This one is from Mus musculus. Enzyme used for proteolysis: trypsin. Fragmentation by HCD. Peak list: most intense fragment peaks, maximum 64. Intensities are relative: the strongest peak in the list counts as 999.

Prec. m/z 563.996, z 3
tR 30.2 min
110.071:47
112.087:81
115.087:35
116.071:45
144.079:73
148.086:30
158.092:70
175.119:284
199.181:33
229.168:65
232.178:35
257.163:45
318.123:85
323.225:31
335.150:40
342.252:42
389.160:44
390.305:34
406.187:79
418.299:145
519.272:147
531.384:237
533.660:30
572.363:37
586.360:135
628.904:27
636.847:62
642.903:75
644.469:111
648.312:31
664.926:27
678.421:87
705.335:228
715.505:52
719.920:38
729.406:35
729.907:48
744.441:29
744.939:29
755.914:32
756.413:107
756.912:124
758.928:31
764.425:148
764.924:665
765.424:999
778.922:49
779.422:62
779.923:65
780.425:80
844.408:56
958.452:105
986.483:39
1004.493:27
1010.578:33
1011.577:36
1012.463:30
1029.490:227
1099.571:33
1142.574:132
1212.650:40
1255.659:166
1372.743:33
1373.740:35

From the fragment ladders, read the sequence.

Precursor m/z 563.996 at 3+ works out to 1688.966 Da neutral mass.

y series (read from the C-terminus; start 19.018, water plus a proton):
y1 175.119: +156.101 = R
y2 335.150: +160.031 = C(+57.02)
y3 406.187: +71.037 = A
y4 519.272: +113.085 = L/I
y5 648.312: +129.040 = E
y6 705.335: +57.023 = G
From the final y ion to the full peptide (MH+): 984.64 = a gap, left open

Start at 1.007 (a proton) and follow the b series from the N-terminus:
b1 418.299: +417.292 = L/I with the terminal +304.21
b2 531.384: +113.085 = L/I
b3 644.469: +113.085 = L/I
b4 715.505: +71.036 = A

b 715.505 plus y 705.335 differs from the neutral mass plus two protons by 270.14 = a gap (could be N + R, in either order)

These steps get as far as [+304.2071]-LLLA{270.14}GELAC[+57.0215]R, leaving the gaps open. Each L may be isoleucine.

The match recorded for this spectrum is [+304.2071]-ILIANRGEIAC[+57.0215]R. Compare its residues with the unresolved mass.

270.14 Da is NR, whose residues add up to 270.144.
Calculated mass 1688.968 Da; observed 1688.966 Da.

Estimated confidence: 0.99
What each peak is: immonium R-NH3 = 112.087; y1-NH3 = 158.092; y1 = 175.119; y2-NH3 = 318.123; y2 = 335.150; y3-NH3 = 389.160; a1 = 390.305; y3 = 406.187; b1 = 418.299; y4 = 519.272; b2 = 531.384; b8(2+) = 586.360; y11(2+) = 636.847; b9(2+) = 642.903; b3 = 644.469; y5 = 648.312; b10(2+) = 678.421; y6 = 705.335; b4 = 715.505; y7-NH3 = 844.408; y8-NH3 = 958.452; y9-NH3 = 1029.490; y10-NH3 = 1142.574; y11-NH3 = 1255.659